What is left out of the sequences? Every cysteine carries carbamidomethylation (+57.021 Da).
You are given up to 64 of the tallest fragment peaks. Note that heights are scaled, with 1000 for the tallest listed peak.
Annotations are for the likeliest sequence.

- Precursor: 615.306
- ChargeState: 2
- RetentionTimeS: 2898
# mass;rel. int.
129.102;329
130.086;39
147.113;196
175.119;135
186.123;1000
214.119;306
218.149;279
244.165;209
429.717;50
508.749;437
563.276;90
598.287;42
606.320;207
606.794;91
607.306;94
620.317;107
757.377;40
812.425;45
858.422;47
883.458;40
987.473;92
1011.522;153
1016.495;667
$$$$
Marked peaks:
175.119,y1 +R
620.317,y5
757.377,y6 +H
858.422,y7 +T
429.717,y7++
1016.495,y9 +GT
508.749,y9++
214.119,b2 +NV
186.123,a2
606.794,p-NH3++
Potential peptides:
- NVGTTHMNSLR - 0.99
Modified residues: none
Formula: C49H84N18O17S
From protein: Transcriptional regulator, ArsR family (PP_1253, Q88NF8)
Location: 82-92
Species: Pseudomonas putida
Observed mass: 1228.597 Da

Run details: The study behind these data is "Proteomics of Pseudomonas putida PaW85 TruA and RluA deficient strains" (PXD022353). This one is from Pseudomonas putida KT2440. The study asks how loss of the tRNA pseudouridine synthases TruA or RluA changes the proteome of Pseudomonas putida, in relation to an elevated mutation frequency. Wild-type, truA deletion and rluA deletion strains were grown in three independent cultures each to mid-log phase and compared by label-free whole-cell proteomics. Conditions of this sample: strain: PaW85 (KT2440 isogenic); material: whole cells; genotype: rluA deletion; medium: M9 glucose + casamino acids; time: mid-log phase. Protein digestion was performed with trypsin. Measured on LTQ Orbitrap XL.